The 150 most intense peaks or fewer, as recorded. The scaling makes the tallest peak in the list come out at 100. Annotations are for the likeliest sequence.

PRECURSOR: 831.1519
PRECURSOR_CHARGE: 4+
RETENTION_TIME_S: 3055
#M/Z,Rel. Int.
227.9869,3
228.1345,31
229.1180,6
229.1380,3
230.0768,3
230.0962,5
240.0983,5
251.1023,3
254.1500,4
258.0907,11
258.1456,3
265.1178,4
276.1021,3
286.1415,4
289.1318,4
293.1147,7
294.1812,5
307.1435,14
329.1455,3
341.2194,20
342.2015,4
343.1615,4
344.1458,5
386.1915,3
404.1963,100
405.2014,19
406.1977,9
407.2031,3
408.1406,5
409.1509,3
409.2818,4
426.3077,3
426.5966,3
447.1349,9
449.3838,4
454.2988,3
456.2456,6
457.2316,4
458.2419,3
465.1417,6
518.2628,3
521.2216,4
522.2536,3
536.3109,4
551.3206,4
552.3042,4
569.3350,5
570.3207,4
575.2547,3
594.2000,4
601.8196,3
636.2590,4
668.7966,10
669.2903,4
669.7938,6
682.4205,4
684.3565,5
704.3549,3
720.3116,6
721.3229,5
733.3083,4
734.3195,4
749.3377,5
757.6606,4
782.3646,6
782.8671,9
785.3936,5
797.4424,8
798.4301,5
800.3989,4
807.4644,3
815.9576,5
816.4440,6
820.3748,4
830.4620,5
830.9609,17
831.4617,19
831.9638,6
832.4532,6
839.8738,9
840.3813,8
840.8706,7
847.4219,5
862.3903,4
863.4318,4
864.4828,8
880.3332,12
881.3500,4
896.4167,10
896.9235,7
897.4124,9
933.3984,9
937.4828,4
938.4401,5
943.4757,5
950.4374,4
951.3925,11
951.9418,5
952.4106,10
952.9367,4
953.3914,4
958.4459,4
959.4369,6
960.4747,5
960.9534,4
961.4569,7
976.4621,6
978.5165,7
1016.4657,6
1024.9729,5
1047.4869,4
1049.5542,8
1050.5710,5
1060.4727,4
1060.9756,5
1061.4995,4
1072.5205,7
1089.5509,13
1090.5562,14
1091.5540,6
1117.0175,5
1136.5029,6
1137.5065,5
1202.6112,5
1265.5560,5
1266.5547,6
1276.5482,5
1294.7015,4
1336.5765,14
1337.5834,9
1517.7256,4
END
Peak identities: 307.14 y2 +C(+57.02)K, 404.20 y3 +P, 720.31 y6 +C(+57.02)GV, 880.33 y7 +C(+57.02), 951.39 y8 +A, 1136.50 y9 +K(+57.02), 1265.56 y10 +E, 1336.58 y11 +A, 668.80 y11^2+, 782.36 y13^2+ +NI, 839.87 y14^2+ +D, 896.42 y15^2+ +L, 1024.97 y17^2+ +EQ, 1060.47 y18^2+ +A, 1117.02 y19^2+ +L, 228.13 b2 +LN, 341.22 b3 +L, 454.30 b4 +L, 569.34 b5 +D, 682.42 b6 +L, 797.44 b7 +D, 1089.55 b9 +YE, 1202.61 b10 +L, 289.13 y2-H2O, 951.94 y16-NH3^2+, 1016.47 y17-NH3^2+, 551.32 b5-H2O, 552.30 b5-NH3, 943.48 b8-NH3, 1072.52 b9-NH3, 426.31 a4, 229.12 internal LD, 230.08 internal DN, 230.10 internal PC(+57.02)-CO, 254.15 internal GVP, 258.09 internal PC(+57.02), 265.12 internal YE-CO, 293.11 internal YE, 329.15 internal AEQ, 342.20 internal LLD, 343.16 internal LDN, 344.15 internal DLD, 406.20 internal YEL, 408.14 internal DYE, 456.25 internal NLLD, 457.23 internal LDLD, 521.22 internal LDYE, 229.14 b2 M+1, 405.20 y3 M+1, 407.20 internal YEL M+1, 782.87 y13^2+ M+1, 840.38 y14^2+ M+1, 896.92 y15^2+ M+1, 1060.98 y18^2+ M+1, 1090.56 b9 M+1, 1091.55 b9 M+2, 1137.51 y9 M+1, 1266.55 y10 M+1, 1337.58 y11 M+1
Best match: LNLLDLDYELAEQLDNIAEK(+57.02)AC(+57.02)C(+57.02)GVPC(+57.02)K
Estimated confidence: very likely, 85%
PTMs: carbamidomethylation on K20, carbamidomethylation on C22, carbamidomethylation on C23 and carbamidomethylation on C27; Chemical formula: C141H229N37O49S3; Precursor mass error: +1.7 ppm; Backbone bonds with an ion: 20 of 27; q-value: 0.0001; Observed mass: 3320.578 Da; Order not fixed by the main ion series: L1-N2, Y8-E9, E12-Q13, N16-I17, C23-V25, C27-K28

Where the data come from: Species sampled: Sus scrofa domesticus. Sample details: material: decellularized heart extracellular matrix hydrogel. Protease for the digest: trypsin. The instrument in this experiment was Q Exactive HF; ions were fragmented by HCD.